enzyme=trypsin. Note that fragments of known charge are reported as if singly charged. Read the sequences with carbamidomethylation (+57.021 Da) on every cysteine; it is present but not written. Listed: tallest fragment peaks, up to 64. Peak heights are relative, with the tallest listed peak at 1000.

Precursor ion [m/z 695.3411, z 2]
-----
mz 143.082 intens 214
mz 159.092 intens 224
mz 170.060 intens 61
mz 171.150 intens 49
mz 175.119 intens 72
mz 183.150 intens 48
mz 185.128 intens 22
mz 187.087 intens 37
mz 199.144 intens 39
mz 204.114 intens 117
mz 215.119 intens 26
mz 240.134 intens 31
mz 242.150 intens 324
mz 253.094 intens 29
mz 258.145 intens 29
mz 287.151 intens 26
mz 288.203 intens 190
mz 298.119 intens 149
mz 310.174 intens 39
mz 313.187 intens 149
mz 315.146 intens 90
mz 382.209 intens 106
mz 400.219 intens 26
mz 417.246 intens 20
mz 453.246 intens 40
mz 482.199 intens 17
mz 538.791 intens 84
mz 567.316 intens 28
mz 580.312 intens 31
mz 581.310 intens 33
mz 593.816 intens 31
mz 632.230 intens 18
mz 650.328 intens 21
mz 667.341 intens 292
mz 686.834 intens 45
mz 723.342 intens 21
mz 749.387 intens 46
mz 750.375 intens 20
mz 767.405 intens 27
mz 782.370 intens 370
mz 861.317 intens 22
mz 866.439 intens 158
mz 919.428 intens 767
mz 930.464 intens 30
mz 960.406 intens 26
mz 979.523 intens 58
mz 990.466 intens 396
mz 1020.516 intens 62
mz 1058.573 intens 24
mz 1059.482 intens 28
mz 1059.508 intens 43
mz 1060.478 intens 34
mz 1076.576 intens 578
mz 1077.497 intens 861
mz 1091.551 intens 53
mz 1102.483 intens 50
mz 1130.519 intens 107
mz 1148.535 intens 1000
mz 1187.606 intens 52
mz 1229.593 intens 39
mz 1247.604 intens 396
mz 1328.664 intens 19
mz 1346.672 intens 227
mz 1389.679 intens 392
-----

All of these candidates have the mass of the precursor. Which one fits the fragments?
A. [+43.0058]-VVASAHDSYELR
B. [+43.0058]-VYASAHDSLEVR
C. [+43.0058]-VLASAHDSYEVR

[+43.0058]-VVASAHDSYELR, option A. Matching b and y ions: 17 for A, 3 for B and 3 for C.

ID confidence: 90%
Fragment assignments: 143.082 (b1+), 175.119 (y1+), 240.134 (internal VAS-H2O), 242.150 (b2+), 253.094 (internal HD), 258.145 (internal VAS), 288.203 (y2+), 313.187 (b3+), 382.209 (b4-H2O+), 400.219 (b4+), 417.246 (y3+), 453.246 (b5-H2O+), 580.312 (y4+), 667.341 (y5+), 686.834 (parent-NH3++), 723.342 (b7+), 782.370 (y6+), 919.428 (y7+), 990.466 (y8+), 1059.482 (y9-H2O+), 1060.478 (y9-NH3+), 1077.497 (y9+), 1102.483 (b10+), 1130.519 (y10-H2O+), 1148.535 (y10+), 1229.593 (y11-H2O+), 1247.604 (y11+), 1389.679 (parent+)